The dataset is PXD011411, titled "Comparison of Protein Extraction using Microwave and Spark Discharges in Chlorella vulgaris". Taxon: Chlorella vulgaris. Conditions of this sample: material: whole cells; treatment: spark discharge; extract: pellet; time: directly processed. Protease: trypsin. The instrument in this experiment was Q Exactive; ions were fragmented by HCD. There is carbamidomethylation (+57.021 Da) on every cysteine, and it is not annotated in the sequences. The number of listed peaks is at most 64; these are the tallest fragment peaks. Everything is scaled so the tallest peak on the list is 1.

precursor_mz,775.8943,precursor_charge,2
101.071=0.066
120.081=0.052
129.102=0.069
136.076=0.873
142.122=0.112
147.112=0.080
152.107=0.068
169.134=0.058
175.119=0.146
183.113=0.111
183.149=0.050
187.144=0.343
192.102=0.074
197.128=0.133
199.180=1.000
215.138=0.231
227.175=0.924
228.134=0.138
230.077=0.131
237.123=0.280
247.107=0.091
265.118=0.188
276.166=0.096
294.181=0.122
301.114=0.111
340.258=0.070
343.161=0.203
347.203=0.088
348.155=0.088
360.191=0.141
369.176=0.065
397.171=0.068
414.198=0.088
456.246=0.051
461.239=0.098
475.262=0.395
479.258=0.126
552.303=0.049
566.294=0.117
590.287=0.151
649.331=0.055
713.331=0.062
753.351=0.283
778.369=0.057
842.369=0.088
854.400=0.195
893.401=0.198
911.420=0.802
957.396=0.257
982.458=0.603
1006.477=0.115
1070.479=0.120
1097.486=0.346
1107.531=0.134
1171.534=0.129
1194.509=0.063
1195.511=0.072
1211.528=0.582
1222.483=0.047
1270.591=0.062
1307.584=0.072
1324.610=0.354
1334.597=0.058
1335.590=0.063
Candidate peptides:
- LLLNDAGTYDQATR, probability 99%
Modifications: none; Precursor mass error: +0.3 ppm; Matched intensity: 72%; From protein: Plant heme peroxidase family profile domain-containing protein (D9Q98_007568, A0A9D4YW02); Residues: 116-129; Stretches of unproven order: none
Peak assignments: 101.071 is immonium Q | 136.076 is immonium Y | 175.119 is y1 | 199.180 is a2 | 227.175 is b2 | 228.134 is int LN | 230.077 is int ND | 237.123 is int TY-CO | 247.107 is int TY-H2O | 265.118 is int TY | 276.166 is y2 | 301.114 is int NDA | 340.258 is b3 | 343.161 is int LND | 347.203 is y3 | 414.198 is int LNDA | 456.246 is int LLND | 475.262 is y4 | 552.303 is b5-NH3 | 590.287 is y5 | 753.351 is y6 | 854.400 is y7 | 893.401 is y8-H2O | 911.420 is y8 | 982.458 is y9 | 1097.486 is y10 | 1194.509 is y11-NH3 | 1195.511 is y11-NH3 13C | 1211.528 is y11 | 1307.584 is y12-NH3 | 1324.610 is y12
Likely also present: LTYTLDEM[+15.9949]SGQFK (2+), giving 147.112 is y1 | 215.138 is b2 | 294.181 is y2 | 479.258 is y4 | 566.294 is y5 | 713.331 is y6 | 842.369 is y7 | 957.396 is y8 | 1070.479 is y9 | 1171.534 is y10 | 1334.597 is y11